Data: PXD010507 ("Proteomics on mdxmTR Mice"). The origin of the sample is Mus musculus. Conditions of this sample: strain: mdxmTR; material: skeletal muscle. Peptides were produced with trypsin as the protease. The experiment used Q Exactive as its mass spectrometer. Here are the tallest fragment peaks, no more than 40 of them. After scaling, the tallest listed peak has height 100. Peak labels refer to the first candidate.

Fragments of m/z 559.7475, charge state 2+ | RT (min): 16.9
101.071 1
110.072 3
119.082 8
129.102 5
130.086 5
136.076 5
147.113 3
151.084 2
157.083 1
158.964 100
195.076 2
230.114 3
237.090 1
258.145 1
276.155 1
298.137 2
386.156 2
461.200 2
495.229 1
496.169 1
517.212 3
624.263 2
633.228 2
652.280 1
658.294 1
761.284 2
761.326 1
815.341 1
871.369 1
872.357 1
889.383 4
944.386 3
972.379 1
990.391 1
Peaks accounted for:
m/z 130.086: y1-NH3
m/z 136.076: imm Y
m/z 129.102: y1-H2O
m/z 889.383: y6
m/z 230.114: b2
m/z 147.113: y1
m/z 944.386: a7
m/z 110.072: imm H
m/z 461.200: y3
m/z 298.137: y2
m/z 624.263: y4
m/z 871.369: y6-H2O
m/z 101.071: imm Q
m/z 872.357: y6-NH3
m/z 761.326: y5
m/z 972.379: b7
m/z 495.229: b4
m/z 658.294: b5
First choice: TQQHYYEK plus a sodium ion in place of a proton (+21.982 Da), site not determined 90%
Precursor neutral mass: 1117.480 Da